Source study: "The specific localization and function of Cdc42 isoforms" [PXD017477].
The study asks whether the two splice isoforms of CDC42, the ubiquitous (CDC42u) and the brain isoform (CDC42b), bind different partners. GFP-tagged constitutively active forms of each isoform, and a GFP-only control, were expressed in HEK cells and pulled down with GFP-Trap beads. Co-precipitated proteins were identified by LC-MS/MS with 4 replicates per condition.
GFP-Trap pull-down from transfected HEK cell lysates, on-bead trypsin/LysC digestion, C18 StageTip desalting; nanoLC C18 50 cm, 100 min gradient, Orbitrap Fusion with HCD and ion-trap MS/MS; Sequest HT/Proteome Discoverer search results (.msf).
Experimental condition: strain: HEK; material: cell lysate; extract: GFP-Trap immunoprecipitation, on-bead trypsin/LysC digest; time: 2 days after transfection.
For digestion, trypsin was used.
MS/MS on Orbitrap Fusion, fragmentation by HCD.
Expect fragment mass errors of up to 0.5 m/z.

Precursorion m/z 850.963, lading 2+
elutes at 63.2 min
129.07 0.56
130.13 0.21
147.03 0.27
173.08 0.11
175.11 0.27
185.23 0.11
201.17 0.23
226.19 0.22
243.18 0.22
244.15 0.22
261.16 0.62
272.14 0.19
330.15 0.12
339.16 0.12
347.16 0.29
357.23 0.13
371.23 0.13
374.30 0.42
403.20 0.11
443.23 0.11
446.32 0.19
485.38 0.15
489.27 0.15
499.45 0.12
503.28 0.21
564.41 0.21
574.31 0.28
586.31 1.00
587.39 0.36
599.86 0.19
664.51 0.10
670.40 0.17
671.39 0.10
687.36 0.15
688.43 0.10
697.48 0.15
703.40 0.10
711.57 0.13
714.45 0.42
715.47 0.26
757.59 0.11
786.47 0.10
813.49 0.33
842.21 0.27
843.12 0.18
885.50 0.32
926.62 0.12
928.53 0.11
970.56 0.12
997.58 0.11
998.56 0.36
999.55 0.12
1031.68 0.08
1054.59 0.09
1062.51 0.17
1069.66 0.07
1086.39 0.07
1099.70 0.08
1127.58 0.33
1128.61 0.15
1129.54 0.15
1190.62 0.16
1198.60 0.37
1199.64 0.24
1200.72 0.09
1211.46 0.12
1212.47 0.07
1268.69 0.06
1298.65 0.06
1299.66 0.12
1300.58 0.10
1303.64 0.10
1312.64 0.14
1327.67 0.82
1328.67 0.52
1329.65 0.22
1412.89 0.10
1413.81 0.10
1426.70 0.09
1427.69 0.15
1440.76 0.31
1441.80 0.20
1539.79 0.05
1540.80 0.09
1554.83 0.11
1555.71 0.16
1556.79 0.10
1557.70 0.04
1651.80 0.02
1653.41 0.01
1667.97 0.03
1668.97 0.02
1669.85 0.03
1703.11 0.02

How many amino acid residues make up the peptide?
15 residues long.

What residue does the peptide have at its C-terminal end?
Lysine, i.e. K.

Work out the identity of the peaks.
147.03 y1 +K, 261.16 y2 +N, 374.30 y3 +L, 503.28 y4 +E, 574.31 y5 +A, 703.40 y6 +E, 1031.68 y9 +SQI, 272.14 b3 +SAL, 670.40 b6 +REL, 885.50 b8 +SQ, 443.23 b8 2+, 998.56 b9 +I, 1127.58 b10 +E, 1198.60 b11 +A, 599.86 b11 2+, 1327.67 b12 +E, 664.51 b12 2+, 1440.76 b13 +L, 1554.83 b14 +N, 129.07 y1-H2O, 243.18 y2-H2O, 357.23 y3-NH3, 970.56 a9, 1099.70 a10, 1299.66 a12, 244.15 a3 or y2-NH3, 842.21 p-H2O 2+, 671.39 b6 isotope, 999.55 b9 isotope, 1128.61 b10 isotope, 1199.64 b11 isotope, 1328.67 b12 isotope, 1441.80 b13 isotope

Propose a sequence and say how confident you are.
SALRELSQIEAELNK
Estimated probability: 99%
Close rivals: none close

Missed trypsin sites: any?
1: after R4.

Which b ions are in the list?
b3, b6, b8, b9, b10, b11, b12, b13 and b14.

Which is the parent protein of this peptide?
Nucleoporin NUP188 (NUP188, Q5SRE5), residues 24 to 38.